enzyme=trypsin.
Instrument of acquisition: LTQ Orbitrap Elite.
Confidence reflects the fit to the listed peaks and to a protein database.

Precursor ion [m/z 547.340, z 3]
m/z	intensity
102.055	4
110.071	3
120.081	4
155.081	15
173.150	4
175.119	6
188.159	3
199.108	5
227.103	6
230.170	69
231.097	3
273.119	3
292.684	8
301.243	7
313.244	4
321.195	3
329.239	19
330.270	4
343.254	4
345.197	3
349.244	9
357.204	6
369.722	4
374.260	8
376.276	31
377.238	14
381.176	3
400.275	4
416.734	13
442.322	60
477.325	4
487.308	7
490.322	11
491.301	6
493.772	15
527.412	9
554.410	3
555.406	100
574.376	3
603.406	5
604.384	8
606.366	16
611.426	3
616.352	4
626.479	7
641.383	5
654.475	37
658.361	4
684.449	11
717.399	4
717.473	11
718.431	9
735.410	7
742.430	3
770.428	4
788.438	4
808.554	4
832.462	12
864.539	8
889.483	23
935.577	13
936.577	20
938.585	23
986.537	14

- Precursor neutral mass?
  1638.998 Da, from (m/z − 1.00728) × 3.

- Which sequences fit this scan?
  - [+229.1629]-VLLVPGPEK[+229.1629]ET (confidence 99%)

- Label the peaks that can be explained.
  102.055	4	y1-H2O
110.071	3	n/a
120.081	4	n/a
155.081	15	internal-PG
173.150	4	n/a
175.119	6	n/a
188.159	3	n/a
199.108	5	internal-PE-CO
227.103	6	internal-PE
230.170	69	whole tag
231.097	3	y2-H2O
273.119	3	n/a
292.684	8	n/a
301.243	7	a1
313.244	4	n/a
321.195	3	n/a
329.239	19	b1
330.270	4	n/a
343.254	4	n/a
345.197	3	n/a
349.244	9	n/a
357.204	6	n/a
369.722	4	n/a
374.260	8	n/a
376.276	31	n/a
377.238	14	n/a
381.176	3	internal-PGPE
400.275	4	n/a
416.734	13	y5++
442.322	60	b2
477.325	4	n/a
487.308	7	internal-EK[+229.1629]
490.322	11	n/a
491.301	6	n/a
493.772	15	y7++
527.412	9	a3
554.410	3	n/a
555.406	100	b3
574.376	3	n/a
603.406	5	n/a
604.384	8	n/a
606.366	16	y3
611.426	3	n/a
616.352	4	internal-EK[+229.1629]E
626.479	7	a4
641.383	5	internal-GPEK[+229.1629]
654.475	37	b4
658.361	4	n/a
684.449	11	n/a
717.399	4	y4-H2O
717.473	11	n/a
718.431	9	n/a
735.410	7	y4
742.430	3	n/a
770.428	4	n/a
788.438	4	n/a
808.554	4	b6
832.462	12	y5
864.539	8	n/a
889.483	23	y6
935.577	13	n/a
936.577	20	n/a
938.585	23	n/a
986.537	14	y7

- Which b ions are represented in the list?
  b1, b2, b3, b4 and b6.

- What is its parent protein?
  Synaptic vesicle membrane protein VAT-1 homolog (Vat1, Q3MIE4), residues 394 to 404.